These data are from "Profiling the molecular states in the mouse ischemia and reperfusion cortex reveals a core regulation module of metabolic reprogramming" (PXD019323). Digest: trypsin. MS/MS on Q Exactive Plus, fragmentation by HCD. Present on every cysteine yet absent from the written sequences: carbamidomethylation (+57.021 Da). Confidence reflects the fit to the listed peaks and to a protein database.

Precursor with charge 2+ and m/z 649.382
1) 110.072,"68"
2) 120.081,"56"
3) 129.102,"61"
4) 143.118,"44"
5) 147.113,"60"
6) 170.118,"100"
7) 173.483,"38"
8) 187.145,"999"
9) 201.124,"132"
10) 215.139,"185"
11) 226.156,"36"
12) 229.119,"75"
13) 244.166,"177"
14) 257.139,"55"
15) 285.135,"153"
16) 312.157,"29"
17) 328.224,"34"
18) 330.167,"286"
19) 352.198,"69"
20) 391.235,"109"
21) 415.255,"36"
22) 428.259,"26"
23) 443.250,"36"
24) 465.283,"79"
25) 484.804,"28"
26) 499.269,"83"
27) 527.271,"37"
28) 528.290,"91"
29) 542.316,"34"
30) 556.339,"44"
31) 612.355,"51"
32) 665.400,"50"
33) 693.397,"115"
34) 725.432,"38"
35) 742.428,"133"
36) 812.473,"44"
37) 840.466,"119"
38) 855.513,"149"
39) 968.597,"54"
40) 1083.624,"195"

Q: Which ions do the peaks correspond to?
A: 110.072 is imm H, 120.081 is imm F, 129.102 is y(1)-H2O, 147.113 is y(1), 187.145 is a(2), 201.124 is int(LD-CO), 215.139 is b(2), 226.156 is y(2)-H2O, 229.119 is int(LD), 244.166 is y(2), 257.139 is int(HF-CO), 285.135 is int(HF), 312.157 is b(3)-H2O, 328.224 is int(LK[+86.0368]), 330.167 is b(3), 352.198 is int(K[+86.0368]H), 391.235 is y(3), 415.255 is a(4), 428.259 is y(6)²⁺, 443.250 is b(4), 465.283 is int(LK[+86.0368]H), 484.804 is y(7)²⁺, 499.269 is int(K[+86.0368]HF), 528.290 is y(4), 542.316 is y(8)²⁺, 556.339 is b(5), 612.355 is int(LK[+86.0368]HF), 742.428 is y(5), 855.513 is y(6), 968.597 is y(7), 1083.624 is y(8)

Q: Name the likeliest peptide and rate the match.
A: TLDILK[+86.0368]HFPK
Conf.: high, 90%

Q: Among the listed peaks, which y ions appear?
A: y1, y2, y3, y4, y5, y6, y7 and y8.

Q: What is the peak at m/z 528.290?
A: For m/z 528.290, the assignment is y(4): the last 4 residues (HFPK), charge 1+.

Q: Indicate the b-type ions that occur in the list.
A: b2, b3, b4 and b5.

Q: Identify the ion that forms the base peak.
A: Identity of m/z 187.145: a(2) - the first 2 residues (TL), charge 1+, minus CO.